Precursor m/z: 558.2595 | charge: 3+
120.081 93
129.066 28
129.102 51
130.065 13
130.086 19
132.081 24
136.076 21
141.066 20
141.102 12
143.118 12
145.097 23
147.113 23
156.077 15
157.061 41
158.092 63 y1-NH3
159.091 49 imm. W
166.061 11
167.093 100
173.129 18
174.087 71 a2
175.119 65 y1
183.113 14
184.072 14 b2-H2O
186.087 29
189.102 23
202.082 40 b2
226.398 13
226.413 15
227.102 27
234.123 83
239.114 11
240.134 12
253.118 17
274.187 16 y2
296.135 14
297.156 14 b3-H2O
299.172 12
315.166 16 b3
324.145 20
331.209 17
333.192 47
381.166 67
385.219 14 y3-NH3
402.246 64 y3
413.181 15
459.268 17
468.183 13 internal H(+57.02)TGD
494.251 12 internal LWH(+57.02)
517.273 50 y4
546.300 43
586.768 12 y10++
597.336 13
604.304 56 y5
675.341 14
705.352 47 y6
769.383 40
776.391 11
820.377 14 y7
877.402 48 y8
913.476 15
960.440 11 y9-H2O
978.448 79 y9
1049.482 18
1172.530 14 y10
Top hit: NSLWH(+57.02)TGDTSDQVR
Confidence: 90%
Error: -2.1 ppm | Share of listed intensity explained: 41% | Bonds covered: 12 of 13 | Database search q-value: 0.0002 | Observed mass: 1671.757 Da

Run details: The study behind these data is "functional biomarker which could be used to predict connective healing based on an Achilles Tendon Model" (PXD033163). The analysed material came from Homo sapiens. Experimental condition: material: Achilles tendon biopsy; clinical group: acute Achilles tendon rupture; method: C18 nanoLC, Q Exactive HF, data-dependent HCD. The enzyme used for digestion was trypsin. The peptide ions were fragmented by HCD.